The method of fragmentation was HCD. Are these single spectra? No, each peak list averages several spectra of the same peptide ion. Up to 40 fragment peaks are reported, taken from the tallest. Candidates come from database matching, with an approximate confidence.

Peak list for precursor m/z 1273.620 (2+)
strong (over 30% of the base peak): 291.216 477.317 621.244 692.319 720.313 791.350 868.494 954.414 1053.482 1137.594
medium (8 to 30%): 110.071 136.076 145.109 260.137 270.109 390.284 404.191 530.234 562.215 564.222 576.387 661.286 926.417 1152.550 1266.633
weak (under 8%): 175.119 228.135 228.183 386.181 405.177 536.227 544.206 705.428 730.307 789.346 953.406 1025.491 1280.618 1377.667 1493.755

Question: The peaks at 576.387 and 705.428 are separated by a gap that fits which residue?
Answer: The difference is 129.041, which corresponds to glutamate (E), residue mass 129.043.

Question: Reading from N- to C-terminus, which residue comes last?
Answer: Lysine, i.e. K.

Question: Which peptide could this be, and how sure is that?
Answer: (+144.10)-DGSC(+57.02)GVAYVVQEPGDYEVSVK(+144.10) (0.99)

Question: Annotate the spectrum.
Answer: 136.08 = immonium Y, 145.11 = intact tag, 228.14 = int(VQ), 260.14 = b1, 270.11 = int(PGD), 291.22 = y1, 386.18 = b3-H2O, 390.28 = y2, 404.19 = b3, 477.32 = y3, 536.23 = a4, 562.22 = int(PGDYE), 564.22 = b4, 576.39 = y4, 621.24 = b5, 661.29 = int(PGDYEV), 692.32 = a6, 705.43 = y5, 720.31 = b6, 791.35 = b7, 868.49 = y6, 926.42 = a8, 954.41 = b8, 1025.49 = a9, 1053.48 = b9, 1137.59 = y9, 1152.55 = b10, 1266.63 = y10, 1280.62 = b11, 1377.67 = y11-NH3, 1493.76 = y12